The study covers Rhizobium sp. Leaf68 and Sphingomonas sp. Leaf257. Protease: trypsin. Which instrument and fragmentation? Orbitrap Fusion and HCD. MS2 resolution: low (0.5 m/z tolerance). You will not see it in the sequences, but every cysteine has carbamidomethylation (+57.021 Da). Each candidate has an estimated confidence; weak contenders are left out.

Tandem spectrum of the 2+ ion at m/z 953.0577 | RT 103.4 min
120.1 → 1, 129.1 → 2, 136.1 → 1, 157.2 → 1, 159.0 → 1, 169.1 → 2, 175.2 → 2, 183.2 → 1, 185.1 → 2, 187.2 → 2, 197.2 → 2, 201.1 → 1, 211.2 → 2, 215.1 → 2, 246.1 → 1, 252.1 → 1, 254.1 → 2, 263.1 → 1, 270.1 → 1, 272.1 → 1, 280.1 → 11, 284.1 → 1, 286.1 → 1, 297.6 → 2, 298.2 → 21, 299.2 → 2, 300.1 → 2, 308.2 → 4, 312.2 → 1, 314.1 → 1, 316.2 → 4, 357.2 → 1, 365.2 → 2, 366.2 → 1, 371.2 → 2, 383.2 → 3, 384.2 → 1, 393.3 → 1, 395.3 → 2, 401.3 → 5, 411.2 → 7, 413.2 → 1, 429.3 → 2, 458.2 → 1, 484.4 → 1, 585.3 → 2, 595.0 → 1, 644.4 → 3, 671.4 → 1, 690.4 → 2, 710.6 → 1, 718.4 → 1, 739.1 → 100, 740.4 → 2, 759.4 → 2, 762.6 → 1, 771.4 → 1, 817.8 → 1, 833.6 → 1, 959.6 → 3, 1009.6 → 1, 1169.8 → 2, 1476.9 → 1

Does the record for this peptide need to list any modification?
No, none to report.

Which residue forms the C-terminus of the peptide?
Arginine (R).

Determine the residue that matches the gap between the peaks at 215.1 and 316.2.
The observed gap, 101.1, agrees with the residue mass of threonine (T), 101.0.

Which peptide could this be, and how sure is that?
LTTIPPLPISIDGEVLAR [0.99]

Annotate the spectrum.
739.1 is y14²⁺; 298.2 is b3-H2O; 411.2 is b4-H2O; 401.3 is a4; 316.2 is b3; 644.4 is y6; 959.6 is y9; 215.1 is b2; 197.2 is b2-H2O; 175.2 is y1

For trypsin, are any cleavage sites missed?
None were missed.